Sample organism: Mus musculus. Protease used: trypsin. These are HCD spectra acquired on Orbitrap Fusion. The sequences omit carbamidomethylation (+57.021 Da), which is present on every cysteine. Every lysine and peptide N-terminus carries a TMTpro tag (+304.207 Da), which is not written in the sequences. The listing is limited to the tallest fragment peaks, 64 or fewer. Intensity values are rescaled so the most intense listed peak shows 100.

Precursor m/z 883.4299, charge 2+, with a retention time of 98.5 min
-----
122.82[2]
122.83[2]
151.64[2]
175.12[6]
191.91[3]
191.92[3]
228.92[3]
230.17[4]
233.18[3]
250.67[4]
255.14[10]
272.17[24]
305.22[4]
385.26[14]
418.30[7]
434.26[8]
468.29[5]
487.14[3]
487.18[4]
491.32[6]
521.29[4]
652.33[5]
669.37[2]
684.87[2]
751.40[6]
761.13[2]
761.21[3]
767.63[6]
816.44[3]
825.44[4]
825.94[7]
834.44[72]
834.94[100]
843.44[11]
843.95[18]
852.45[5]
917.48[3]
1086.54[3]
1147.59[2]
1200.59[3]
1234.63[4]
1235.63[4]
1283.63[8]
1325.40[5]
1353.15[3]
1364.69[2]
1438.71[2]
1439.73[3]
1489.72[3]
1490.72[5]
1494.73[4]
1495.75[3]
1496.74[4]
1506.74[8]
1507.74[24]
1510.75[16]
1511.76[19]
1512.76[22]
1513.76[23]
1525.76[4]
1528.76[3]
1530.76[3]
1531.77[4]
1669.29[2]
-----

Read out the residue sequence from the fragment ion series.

The uncharged mass of the precursor at m/z 883.4299 (2+) is 1764.845 Da.

y fragments, read from the C-terminus, starting with one water and one proton (19.018):
y1 175.12: +156.10 = R
y2 272.17: +97.05 = P
y3 385.26: +113.09 = L/I
The whole peptide (MH+) lies 1380.59 above the last y ion, matching a gap, not read here

With a proton (1.007) as the starting point, the b ladder from the N-terminus reads:
b1 434.26: +433.25 = E with the terminal +304.21
b2 521.29: +87.03 = S
b3 652.33: +131.04 = M
b4 751.40: +99.07 = V
b5 852.45: +101.05 = T
b7 1086.54: +234.09 = possibly A + Y, or F + S
b8 1200.59: +114.05 = N

From b 1200.59, y 385.26 and the neutral mass: 181.01 = T(+79.97)

What the steps support is ESMVT[234.09 Da]NT(ph)LPR; they leave the rest open. Each L may be isoleucine.

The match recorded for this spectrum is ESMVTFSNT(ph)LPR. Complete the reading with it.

234.09 Da is FS, whose residues add up to 234.100.
Its calculated mass is 1764.844 Da, and the precursor gives 1764.845.

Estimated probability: 0.99
Ions assigned: 175.12 y1 | 255.14 y2-NH3 | 272.17 y2 | 305.22 whole tag | 385.26 y3 | 434.26 b1 | 468.29 y4-H3PO4 | 521.29 b2 | 652.33 b3 | 669.37 y6-H3PO4 | 751.40 b4 | 816.44 y7-H3PO4 | 834.44 precursor-H3PO4(2+) | 834.94 precursor-H3PO4(2+) 13C | 852.45 b5 | 917.48 y8-H3PO4 | 1086.54 b7 | 1147.59 y10-H3PO4 | 1200.59 b8 | 1234.63 y11-H3PO4 | 1235.63 y11-H3PO4 13C | 1283.63 b9-H3PO4